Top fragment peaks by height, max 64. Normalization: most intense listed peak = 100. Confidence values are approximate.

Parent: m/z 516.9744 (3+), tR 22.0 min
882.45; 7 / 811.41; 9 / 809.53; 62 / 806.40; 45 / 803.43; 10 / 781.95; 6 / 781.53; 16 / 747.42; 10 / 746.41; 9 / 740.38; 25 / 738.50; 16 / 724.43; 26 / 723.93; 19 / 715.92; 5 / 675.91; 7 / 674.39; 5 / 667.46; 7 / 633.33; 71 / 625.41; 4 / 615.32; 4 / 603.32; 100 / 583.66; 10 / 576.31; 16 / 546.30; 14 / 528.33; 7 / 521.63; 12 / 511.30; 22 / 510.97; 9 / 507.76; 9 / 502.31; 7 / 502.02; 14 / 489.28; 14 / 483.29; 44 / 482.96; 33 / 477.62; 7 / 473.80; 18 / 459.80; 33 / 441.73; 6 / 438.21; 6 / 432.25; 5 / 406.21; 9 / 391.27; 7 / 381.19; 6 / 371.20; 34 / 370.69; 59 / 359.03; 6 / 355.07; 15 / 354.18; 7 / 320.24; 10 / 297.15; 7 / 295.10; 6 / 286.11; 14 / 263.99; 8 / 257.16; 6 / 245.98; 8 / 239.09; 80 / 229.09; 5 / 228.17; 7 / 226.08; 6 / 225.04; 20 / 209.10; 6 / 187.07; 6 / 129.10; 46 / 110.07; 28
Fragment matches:
- 432.25: y4
- 546.30: y5
- 603.32: y6
- 740.38: y7
- 370.69: y7++
- 811.41: y8
- 406.21: y8++
- 882.45: y9
- 441.73: y9++
- 667.46: b6
- 738.50: b7
- 809.53: b8
- 473.80: b9++
- 502.31: b10++
- 781.53: a8
- 510.97: prec-H2O+++
- 511.30: prec-NH3+++
- 110.07: imm(H)
First choice: GKRVLIAAHGNSLRG
Confidence: 0.90
Theoretical neutral mass: 1547.9008 Da; Precursor mass error: +0.3 ppm; Matched intensity: 36%; Order not fixed by the main ion series: G1-I6, S12-G15

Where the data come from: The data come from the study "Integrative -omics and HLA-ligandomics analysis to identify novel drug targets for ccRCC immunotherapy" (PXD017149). The sample analysed here came from Homo sapiens. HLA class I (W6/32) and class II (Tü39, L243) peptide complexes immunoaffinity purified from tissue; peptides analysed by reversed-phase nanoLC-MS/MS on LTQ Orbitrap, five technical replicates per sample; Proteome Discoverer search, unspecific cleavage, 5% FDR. No protease was used to prepare these peptides. The instrument was LTQ Orbitrap, and the fragmentation method was HCD.